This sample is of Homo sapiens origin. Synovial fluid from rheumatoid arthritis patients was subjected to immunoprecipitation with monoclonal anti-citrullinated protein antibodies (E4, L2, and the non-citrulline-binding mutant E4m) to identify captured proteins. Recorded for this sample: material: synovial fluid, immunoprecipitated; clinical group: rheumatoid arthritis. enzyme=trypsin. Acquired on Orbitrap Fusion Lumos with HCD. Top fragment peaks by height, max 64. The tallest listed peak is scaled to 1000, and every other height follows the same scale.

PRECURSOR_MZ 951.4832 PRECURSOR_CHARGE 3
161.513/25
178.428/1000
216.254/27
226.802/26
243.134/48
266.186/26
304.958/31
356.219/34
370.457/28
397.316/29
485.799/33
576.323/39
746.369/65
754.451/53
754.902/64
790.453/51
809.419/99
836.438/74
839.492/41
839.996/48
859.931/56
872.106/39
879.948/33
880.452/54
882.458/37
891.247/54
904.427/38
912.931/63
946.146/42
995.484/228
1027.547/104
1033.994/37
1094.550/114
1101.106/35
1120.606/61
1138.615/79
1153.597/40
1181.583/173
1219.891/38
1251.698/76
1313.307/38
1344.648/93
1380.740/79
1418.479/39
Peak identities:
- y6, 809.419
- y7 +A, 880.452
- y8 +S(fo), 995.484
- y9 +V, 1094.550
- y10 +S, 1181.583
- y11 +Y, 1344.648
- b2 +LE, 243.134
- b3 +L, 356.219
- b6 +ELR, 754.451
- b10, 1138.615
- b11 +I, 1251.698
- b12 +E, 1380.740
- b13++ +Q, 754.902
- b14++ +Y, 836.438
- b15++ +S, 879.948
- b10-H2O, 1120.606
Candidate sequences:
1. LELELRPTGEIEQYSVS(fo)ATYELQR	90%
Molecular formula: C125H198N32O44
Calculated monoisotopic mass: 2851.4240 Da
Precursor mass error: +1.3 ppm
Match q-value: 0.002
Neutral mass: 2851.428 Da
Order not fixed by the main ion series: L1-E2, E4-R6, P7-E10, T19-R24